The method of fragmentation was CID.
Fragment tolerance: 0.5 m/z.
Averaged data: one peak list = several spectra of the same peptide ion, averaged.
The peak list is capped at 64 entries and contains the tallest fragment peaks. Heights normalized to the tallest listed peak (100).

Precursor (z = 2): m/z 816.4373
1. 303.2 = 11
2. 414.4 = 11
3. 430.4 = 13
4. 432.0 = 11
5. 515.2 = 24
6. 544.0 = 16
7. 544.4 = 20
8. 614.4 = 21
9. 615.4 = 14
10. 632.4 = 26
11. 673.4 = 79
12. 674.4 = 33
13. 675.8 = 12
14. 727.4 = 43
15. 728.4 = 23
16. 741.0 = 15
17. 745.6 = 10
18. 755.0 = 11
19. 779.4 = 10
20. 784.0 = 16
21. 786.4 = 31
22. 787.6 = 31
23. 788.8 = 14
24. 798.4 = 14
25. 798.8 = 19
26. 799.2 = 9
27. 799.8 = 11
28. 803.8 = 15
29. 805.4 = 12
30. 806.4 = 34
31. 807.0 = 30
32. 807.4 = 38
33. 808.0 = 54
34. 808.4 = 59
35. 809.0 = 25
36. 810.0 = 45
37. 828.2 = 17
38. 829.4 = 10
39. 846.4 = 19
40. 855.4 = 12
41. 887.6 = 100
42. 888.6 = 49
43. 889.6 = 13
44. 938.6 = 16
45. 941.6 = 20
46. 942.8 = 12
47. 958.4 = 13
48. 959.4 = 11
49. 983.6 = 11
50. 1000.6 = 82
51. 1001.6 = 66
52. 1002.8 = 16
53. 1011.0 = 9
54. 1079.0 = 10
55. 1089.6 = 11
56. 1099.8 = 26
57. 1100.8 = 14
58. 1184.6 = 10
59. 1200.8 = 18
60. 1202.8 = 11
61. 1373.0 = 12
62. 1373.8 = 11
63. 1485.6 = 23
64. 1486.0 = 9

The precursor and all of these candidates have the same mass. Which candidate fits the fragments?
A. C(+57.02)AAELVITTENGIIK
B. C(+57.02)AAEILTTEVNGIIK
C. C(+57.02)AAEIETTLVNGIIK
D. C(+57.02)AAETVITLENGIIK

Candidate D.

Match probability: 0.99
Peak annotations:
- 303.2: b3
- 430.4: y4
- 432.0: b4
- 515.2: b5-H2O
- 544.4: y5
- 614.4: b6-H2O
- 632.4: b6
- 673.4: y6
- 674.4: y6 13C
- 727.4: b7-H2O or y14-H2O 2+
- 786.4: y7
- 807.4: precursor-H2O 2+
- 808.4: precursor-NH3 2+
- 846.4: b8
- 887.6: y8
- 888.6: y8 13C
- 941.6: b9-H2O
- 983.6: y9-NH3
- 1000.6: y9
- 1001.6: y9 13C
- 1099.8: y10
- 1100.8: y10 13C
- 1184.6: b11-H2O
- 1200.8: y11
- 1485.6: b14